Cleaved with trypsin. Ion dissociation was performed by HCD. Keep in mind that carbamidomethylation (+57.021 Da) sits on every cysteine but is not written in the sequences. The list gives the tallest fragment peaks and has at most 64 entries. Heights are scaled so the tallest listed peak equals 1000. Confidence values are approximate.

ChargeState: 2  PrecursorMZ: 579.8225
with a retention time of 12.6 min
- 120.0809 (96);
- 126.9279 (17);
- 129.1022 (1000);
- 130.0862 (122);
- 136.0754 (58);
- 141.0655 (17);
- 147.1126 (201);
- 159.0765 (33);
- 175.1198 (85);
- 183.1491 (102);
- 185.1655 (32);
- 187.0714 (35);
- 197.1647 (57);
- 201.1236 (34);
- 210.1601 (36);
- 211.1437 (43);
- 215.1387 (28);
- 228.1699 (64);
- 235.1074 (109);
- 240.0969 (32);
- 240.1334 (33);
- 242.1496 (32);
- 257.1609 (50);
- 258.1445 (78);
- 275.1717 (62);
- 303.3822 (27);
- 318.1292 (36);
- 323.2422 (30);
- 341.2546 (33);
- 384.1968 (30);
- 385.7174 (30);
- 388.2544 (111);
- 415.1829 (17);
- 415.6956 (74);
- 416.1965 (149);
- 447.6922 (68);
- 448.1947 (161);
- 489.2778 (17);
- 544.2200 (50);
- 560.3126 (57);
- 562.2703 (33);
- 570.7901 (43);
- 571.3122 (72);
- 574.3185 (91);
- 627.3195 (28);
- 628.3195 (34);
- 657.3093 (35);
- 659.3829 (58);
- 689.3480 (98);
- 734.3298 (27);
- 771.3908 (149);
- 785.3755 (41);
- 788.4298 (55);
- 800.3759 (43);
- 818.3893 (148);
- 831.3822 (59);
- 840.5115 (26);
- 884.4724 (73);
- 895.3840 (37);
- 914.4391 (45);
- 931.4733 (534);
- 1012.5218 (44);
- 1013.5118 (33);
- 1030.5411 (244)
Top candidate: KVLEDADLQK
Match probability: 99%
Mods: none
Chemical formula: C50H87N13O18
Cleavages seen: 8 of 9
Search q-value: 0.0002
Precursor neutral mass: 1157.630 Da
Residues the ladder does not order: A6-D7
Peak annotations:
- 120.0809 (96) [?];
- 126.9279 (17) [?];
- 129.1022 (1000) [y1-H2O+];
- 130.0862 (122) [y1-NH3+];
- 136.0754 (58) [?];
- 141.0655 (17) [?];
- 147.1126 (201) [y1+];
- 159.0765 (33) [internal-DA-CO];
- 175.1198 (85) [?];
- 183.1491 (102) [?];
- 185.1655 (32) [?];
- 187.0714 (35) [internal-DA];
- 197.1647 (57) [?];
- 201.1236 (34) [?];
- 210.1601 (36) [b2-H2O+];
- 211.1437 (43) [b2-NH3+];
- 215.1387 (28) [?];
- 228.1699 (64) [b2+];
- 235.1074 (109) [?];
- 240.0969 (32) [?];
- 240.1334 (33) [?];
- 242.1496 (32) [internal-LQ];
- 257.1609 (50) [y2-H2O+];
- 258.1445 (78) [y2-NH3+];
- 275.1717 (62) [y2+];
- 303.3822 (27) [?];
- 318.1292 (36) [?];
- 323.2422 (30) [b3-H2O+];
- 341.2546 (33) [b3+];
- 384.1968 (30) [?];
- 385.7174 (30) [?];
- 388.2544 (111) [y3+];
- 415.1829 (17) [internal-DADL];
- 415.6956 (74) [?];
- 416.1965 (149) [?];
- 447.6922 (68) [?];
- 448.1947 (161) [?];
- 489.2778 (17) [?];
- 544.2200 (50) [?];
- 560.3126 (57) [?];
- 562.2703 (33) [?];
- 570.7901 (43) [?];
- 571.3122 (72) [precursor-NH3++];
- 574.3185 (91) [y5+];
- 627.3195 (28) [?];
- 628.3195 (34) [?];
- 657.3093 (35) [?];
- 659.3829 (58) [?];
- 689.3480 (98) [y6+];
- 734.3298 (27) [?];
- 771.3908 (149) [b7+];
- 785.3755 (41) [?];
- 788.4298 (55) [?];
- 800.3759 (43) [y7-H2O+];
- 818.3893 (148) [y7+];
- 831.3822 (59) [?];
- 840.5115 (26) [?];
- 884.4724 (73) [b8+];
- 895.3840 (37) [?];
- 914.4391 (45) [y8-NH3+];
- 931.4733 (534) [y8+];
- 1012.5218 (44) [b9+];
- 1013.5118 (33) [y9-NH3+];
- 1030.5411 (244) [y9+]